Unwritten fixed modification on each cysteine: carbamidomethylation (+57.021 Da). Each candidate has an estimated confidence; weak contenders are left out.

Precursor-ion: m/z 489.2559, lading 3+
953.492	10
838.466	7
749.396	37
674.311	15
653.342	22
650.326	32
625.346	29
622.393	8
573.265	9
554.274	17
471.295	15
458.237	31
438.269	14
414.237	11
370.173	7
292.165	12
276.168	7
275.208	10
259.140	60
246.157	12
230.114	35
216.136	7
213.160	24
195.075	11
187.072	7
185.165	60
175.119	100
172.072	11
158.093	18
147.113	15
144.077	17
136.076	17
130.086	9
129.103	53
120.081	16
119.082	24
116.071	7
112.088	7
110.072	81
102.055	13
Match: IVNGEDSEALYKK - very strong, 99%
Elemental formula: C64H104N16O23
Calculated mass: 1464.7460 Da
Matched intensity: 27%
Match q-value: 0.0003
Protein: Fatty acid synthase subunit alpha (cel-1, V5IMT9)
Neutral mass: 1464.746 Da
Labelled peaks: 102.055 -> Imm-E, 129.103 -> y1-H2O, 130.086 -> y1-NH3, 136.076 -> Imm-Y, 147.113 -> y1, 185.165 -> a2, 213.160 -> b2, 275.208 -> y2, 438.269 -> y3, 622.393 -> y5, 838.466 -> y7, 953.492 -> y8

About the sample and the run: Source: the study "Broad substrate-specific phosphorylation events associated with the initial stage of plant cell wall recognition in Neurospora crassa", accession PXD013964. Origin (species): Neurospora crassa. The sample: strain: FGSC 2489; genotype: wild type; medium: Vogel's salts, pre-grown on 2% sucrose; treatment: D-galacturonic acid + L-rhamnose; dose: 1 mM each; time: 2 minute. Protease used: trypsin. The peptides were measured on Q Exactive.